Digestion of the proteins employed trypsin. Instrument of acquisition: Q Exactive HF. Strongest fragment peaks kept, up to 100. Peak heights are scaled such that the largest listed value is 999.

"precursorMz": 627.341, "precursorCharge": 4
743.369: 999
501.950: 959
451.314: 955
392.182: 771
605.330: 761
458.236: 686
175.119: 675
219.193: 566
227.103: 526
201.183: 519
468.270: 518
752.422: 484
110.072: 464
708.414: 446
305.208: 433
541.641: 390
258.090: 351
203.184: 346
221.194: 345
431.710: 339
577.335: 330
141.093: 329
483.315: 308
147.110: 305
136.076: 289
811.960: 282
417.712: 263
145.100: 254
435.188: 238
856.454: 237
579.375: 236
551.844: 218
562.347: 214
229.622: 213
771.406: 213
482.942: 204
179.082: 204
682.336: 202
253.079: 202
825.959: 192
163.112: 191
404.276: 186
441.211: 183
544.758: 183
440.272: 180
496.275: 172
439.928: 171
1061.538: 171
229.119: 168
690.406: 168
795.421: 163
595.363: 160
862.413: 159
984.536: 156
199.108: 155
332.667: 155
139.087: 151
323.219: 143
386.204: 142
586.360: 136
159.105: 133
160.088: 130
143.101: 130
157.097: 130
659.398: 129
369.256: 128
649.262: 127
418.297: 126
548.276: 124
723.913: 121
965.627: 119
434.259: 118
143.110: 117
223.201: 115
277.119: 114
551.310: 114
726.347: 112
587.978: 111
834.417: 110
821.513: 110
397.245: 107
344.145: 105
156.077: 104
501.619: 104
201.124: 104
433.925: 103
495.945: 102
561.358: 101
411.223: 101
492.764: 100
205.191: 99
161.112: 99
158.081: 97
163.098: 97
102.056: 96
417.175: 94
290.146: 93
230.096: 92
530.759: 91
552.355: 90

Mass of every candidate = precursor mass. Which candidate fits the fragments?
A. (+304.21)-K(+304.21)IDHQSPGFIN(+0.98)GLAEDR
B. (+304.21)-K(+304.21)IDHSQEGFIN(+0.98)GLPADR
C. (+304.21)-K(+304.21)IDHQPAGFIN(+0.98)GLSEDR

Choose B, (+304.21)-K(+304.21)IDHSQEGFIN(+0.98)GLPADR.

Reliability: 0.85
Fragment matches: 102.056: imm. E, 110.072: imm. H, 175.119: y1, 229.622: y4^2, 290.146: y2, 369.256: b1^2, 397.245: b5^3, 439.928: b6^3, 441.211: y4-NH3, 458.236: y4, 482.942: b7^3, 483.315: b3^2, 501.950: b8^3, 551.844: b4^2, 586.360: b5-H2O^2, 595.363: b5^2, 659.398: b6^2, 723.913: b7^2, 726.347: y7-NH3, 743.369: y7, 752.422: b8^2, 825.959: b9^2, 856.454: y8, 965.627: b3